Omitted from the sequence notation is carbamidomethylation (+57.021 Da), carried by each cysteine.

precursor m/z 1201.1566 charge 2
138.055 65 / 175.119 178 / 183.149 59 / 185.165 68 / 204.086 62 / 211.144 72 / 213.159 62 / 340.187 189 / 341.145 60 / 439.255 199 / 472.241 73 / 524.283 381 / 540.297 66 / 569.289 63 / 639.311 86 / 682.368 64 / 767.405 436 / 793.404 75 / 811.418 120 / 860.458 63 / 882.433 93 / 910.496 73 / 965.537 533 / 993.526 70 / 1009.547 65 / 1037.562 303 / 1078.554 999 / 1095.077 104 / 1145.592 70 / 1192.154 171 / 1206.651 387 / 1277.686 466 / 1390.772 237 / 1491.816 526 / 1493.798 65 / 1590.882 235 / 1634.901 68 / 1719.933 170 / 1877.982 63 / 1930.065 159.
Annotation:
175.119,y_1
524.283,y_4
639.311,y_5
767.405,y_6
882.433,y_7
1078.554,y_9
1206.651,y_10
1277.686,y_11
1390.772,y_12
1491.816,y_13
1590.882,y_14
1719.933,y_15
1930.065,y_17
965.537,y_17^2
1037.562,y_19^2
1095.077,y_20^2
213.159,b_2
472.241,b_5
569.289,b_6
811.418,b_8
910.496,b_9
1634.901,b_16
793.404,b_8-18
993.526,b_10-18
185.165,a_2
1192.154,precursor-18^2
183.149,PI-28 internal
211.144,PI internal
340.187,PIE internal
439.255,PIEV internal
Top candidate: VLDGSPIEVTLAKPVDKDSYVR (prob. 0.99)
Molecular formula: C107H177N27O35 | Calculated monoisotopic mass: 2400.2900 Da | Precursor mass error: +3.6 ppm | From protein: APOBEC1 complementation factor (A1CF, Q9NQ94) | Location: 290-311 | Measured neutral mass: 2400.299 Da

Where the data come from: Sample organism: Homo sapiens. Conditions of this sample: material: liver tissue; method: LC-MS/MS, Q Exactive HF. Digestion protease: trypsin. Fragmentation was done with HCD.